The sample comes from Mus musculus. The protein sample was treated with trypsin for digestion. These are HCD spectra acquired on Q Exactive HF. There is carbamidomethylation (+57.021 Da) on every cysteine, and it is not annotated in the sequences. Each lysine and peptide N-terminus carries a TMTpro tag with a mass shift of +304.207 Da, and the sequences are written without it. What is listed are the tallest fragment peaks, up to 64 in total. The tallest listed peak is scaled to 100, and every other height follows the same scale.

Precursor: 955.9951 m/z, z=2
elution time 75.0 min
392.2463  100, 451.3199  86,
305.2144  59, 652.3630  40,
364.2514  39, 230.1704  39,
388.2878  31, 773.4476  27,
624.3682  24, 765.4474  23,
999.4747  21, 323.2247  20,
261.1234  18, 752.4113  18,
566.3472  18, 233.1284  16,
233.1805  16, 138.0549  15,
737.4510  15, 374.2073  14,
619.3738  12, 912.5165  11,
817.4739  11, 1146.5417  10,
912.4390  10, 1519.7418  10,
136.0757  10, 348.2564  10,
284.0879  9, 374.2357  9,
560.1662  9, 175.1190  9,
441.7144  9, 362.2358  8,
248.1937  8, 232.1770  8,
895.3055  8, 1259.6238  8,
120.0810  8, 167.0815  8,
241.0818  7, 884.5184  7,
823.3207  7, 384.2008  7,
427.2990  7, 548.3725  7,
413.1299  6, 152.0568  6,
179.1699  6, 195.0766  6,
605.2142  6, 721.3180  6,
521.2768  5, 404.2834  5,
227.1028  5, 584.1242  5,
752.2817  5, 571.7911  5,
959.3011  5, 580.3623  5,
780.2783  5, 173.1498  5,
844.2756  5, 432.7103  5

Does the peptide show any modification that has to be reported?
Modifications to report: none.

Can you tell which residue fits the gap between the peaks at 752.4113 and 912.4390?
gap=160.0277; residue=cysteine (C) with carbamidomethylation; residue mass=160.0306

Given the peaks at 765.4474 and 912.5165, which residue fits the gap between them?
Taking the difference yields 147.0691, in agreement with phenylalanine (F), residue mass 147.0684.

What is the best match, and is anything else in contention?
SPYLFSCGEDK
Match probability: 99%

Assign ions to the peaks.
451.3199: y1
566.3472: y2
752.4113: y4
912.4390: y5
999.4747: y6
1146.5417: y7
1259.6238: y8
1519.7418: y10
392.2463: b1
652.3630: b3
765.4474: b4
912.5165: b5
364.2514: a1
624.3682: a3
737.4510: a4
884.5184: a5
233.1284: int(PY-CO)
261.1234: int(PY)
374.2073: int(PYL)
521.2768: int(PYLF)
120.0810: immonium F
136.0757: immonium Y
305.2144: tag ion